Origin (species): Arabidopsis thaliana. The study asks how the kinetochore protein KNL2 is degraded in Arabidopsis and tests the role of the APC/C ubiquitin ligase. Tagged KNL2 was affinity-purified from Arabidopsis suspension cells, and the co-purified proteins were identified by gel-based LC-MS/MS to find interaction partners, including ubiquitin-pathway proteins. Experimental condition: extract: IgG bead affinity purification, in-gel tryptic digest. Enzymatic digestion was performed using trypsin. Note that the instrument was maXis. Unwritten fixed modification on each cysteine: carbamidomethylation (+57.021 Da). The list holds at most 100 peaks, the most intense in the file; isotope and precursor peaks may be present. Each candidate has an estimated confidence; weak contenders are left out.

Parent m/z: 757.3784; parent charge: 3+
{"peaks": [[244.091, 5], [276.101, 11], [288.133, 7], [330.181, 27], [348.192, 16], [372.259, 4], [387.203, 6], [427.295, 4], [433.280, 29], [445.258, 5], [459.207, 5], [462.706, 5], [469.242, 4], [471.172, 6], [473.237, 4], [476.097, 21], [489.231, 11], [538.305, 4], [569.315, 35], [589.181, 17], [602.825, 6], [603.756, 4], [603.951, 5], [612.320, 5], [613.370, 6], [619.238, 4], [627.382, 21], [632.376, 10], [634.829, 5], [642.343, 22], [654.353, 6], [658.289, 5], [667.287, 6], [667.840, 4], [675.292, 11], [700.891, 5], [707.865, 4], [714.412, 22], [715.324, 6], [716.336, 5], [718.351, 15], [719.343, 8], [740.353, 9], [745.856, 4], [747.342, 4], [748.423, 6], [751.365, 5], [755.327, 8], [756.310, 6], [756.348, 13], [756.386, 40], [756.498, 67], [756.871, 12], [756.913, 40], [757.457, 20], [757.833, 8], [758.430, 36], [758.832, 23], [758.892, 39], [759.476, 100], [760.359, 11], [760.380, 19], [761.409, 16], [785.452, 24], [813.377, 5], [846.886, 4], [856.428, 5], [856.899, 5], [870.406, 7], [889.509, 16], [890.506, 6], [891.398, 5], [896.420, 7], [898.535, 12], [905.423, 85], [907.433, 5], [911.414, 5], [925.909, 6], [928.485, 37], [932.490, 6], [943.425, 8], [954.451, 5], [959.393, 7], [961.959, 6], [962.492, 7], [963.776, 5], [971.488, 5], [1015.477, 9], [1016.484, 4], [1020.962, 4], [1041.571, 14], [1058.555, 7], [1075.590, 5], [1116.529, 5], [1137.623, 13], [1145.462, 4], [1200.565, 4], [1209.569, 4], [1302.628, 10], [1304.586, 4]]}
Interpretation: LSFIPSSTNNNYMSQDVKPK
Certainty: 0.90
Mods: none
Formula: C99H156N26O33S
Theoretical neutral mass: 2269.1049 Da
Precursor mass error: +3.7 ppm
Explained intensity: 15%
Bonds covered: 8 of 19
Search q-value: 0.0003
Observed mass: 2269.113 Da
Fragment annotation: b(3)-H2O at 330.18; b(3) at 348.19; y(3) at 372.26; y(6) at 714.41; y(12)++ at 719.34; y(14)++ at 813.38; y(15)++ at 856.90; y(16)-H2O++ at 896.42; y(16)++ at 905.42; y(8) at 932.49; y(17)++ at 961.96